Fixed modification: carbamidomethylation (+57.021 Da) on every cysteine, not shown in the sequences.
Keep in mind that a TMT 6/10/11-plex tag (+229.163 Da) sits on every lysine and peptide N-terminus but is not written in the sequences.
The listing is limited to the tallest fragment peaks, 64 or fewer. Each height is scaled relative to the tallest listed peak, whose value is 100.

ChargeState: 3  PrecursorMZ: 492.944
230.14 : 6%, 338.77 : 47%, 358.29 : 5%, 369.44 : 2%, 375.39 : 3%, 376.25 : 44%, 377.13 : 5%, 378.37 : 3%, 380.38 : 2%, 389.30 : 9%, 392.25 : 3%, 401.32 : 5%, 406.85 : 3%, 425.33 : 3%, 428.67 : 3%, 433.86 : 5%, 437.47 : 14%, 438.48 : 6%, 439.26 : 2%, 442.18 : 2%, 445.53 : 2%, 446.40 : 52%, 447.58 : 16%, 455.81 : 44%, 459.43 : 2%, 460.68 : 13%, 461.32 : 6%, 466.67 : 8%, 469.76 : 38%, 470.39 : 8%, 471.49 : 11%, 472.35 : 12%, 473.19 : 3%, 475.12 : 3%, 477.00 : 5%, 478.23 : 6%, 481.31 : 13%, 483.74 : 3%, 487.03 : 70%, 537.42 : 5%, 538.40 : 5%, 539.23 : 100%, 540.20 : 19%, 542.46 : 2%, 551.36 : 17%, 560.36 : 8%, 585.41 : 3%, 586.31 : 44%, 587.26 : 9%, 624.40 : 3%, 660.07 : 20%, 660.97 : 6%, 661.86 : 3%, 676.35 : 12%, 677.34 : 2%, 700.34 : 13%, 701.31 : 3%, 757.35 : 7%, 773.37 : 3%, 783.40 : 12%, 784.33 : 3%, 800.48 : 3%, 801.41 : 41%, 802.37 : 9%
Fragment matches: 338.77 -> y3^2, 376.25 -> y1, 377.13 -> y1 iso1, 389.30 -> y4^2, 446.40 -> y5^2, 460.68 -> b6-H2O^2, 469.76 -> b6^2, 487.03 -> parent-H2O^3, 539.23 -> y2, 540.20 -> y2 iso1, 551.36 -> b7^2 or y7-H2O^2, 560.36 -> y7^2, 586.31 -> b3, 587.26 -> b3 iso1, 676.35 -> y3, 677.34 -> y3 iso1, 700.34 -> b4, 701.31 -> b4 iso1, 783.40 -> b5-H2O, 784.33 -> b5-H2O iso1, 801.41 -> b5, 802.37 -> b5 iso1
Match: QIDNTHYK
Conf.: firm
Mods: only the fixed ones | Formula: C60[13C]8H107N15[15N]2O19 | Calculated monoisotopic mass: 1475.8138 Da | Matched intensity: 68% | Backbone bonds with an ion: 6 of 7 | Observed mass: 1475.810 Da | Stretches of unproven order: I2-D3

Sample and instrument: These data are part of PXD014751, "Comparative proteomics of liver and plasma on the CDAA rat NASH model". The sample material stems from Rattus norvegicus. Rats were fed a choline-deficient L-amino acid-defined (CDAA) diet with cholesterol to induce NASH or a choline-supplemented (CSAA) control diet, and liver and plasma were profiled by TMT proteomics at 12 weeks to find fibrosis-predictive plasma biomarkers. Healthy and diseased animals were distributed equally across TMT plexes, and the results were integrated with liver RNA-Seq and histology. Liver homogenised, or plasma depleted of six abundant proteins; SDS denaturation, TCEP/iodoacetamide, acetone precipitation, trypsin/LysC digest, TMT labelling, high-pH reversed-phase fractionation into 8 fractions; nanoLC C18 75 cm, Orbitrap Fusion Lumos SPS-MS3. Sample conditions: strain: Han Wistar (RjHan:WI); time: 12 weeks on diet; diet: CDAA and CSAA animals mixed in one TMT plex. The protein sample was treated with trypsin for digestion. Spectra were recorded on Orbitrap Fusion Lumos using CID fragmentation. Expect fragment mass errors of up to 0.5 m/z.